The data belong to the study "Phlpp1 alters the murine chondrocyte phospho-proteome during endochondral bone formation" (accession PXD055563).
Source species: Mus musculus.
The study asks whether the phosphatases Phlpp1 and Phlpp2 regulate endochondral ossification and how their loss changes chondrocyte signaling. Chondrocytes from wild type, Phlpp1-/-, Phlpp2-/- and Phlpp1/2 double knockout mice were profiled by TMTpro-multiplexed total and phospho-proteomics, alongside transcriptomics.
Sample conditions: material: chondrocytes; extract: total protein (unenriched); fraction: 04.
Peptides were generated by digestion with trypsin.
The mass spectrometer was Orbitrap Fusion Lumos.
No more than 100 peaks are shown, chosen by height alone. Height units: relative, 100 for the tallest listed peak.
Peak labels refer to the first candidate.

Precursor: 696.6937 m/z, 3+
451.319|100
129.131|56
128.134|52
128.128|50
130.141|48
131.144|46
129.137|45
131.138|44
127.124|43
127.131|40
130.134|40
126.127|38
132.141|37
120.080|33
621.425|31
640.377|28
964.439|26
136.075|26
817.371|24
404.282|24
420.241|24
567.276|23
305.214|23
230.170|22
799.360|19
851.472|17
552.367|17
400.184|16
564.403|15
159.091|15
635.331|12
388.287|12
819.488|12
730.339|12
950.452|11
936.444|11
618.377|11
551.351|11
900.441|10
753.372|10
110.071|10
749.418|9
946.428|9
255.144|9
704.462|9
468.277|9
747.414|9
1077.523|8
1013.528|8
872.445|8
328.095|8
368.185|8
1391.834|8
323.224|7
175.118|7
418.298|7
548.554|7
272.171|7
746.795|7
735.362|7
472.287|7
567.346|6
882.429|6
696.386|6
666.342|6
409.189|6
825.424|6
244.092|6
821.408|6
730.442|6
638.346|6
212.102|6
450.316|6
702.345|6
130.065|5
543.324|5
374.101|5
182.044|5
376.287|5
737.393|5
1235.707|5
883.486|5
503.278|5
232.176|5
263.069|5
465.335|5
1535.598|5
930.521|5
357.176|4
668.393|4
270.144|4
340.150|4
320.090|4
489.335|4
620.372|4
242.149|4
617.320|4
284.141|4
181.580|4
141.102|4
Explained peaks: 451.32 [y1]; 129.13 [reporter]; 128.13 [reporter]; 128.13 [reporter]; 130.14 [reporter]; 131.14 [reporter]; 129.14 [reporter]; 131.14 [reporter]; 127.12 [reporter]; 127.13 [reporter]; 130.13 [reporter]; 126.13 [reporter]; 132.14 [reporter]; 120.08 [imm F]; 621.43 [y3]; 964.44 [b5]; 136.08 [imm Y]; 817.37 [b4]; 420.24 [b1]; 567.28 [b2]; 305.21 [tag ion]; 799.36 [b4-H2O]; 564.40 [y2]; 819.49 [y5-CH4SO]; 730.34 [b3]; 936.44 [a5]; 900.44 [b5-CH4SO]; 753.37 [b4-CH4SO]; 946.43 [b5-H2O]; 704.46 [y4-CH4SO]; 1077.52 [b6]; 1013.53 [b6-CH4SO]; 666.34 [b3-CH4SO]; 702.35 [a3]; 883.49 [y5]; 503.28 [b2-CH4SO]; 357.18 [internal LQD]; 320.09 [internal DM(ox)G]
Sequence: (tmtpro)-DM(ox)YSFLQDM(ox)GLK(tmtpro) (confident)
Mods: a TMTpro tag on the N-terminus, oxidation on M2, oxidation on M9 and a TMTpro tag on K12
Precursor mass error: +1.4 ppm
Intensity explained: 67%
Cleavages seen: 10 of 11
From protein: Alpha-2-macroglobulin (A2M, Q7SIH1)
Residues: 667-678
Measured neutral mass: 2087.059 Da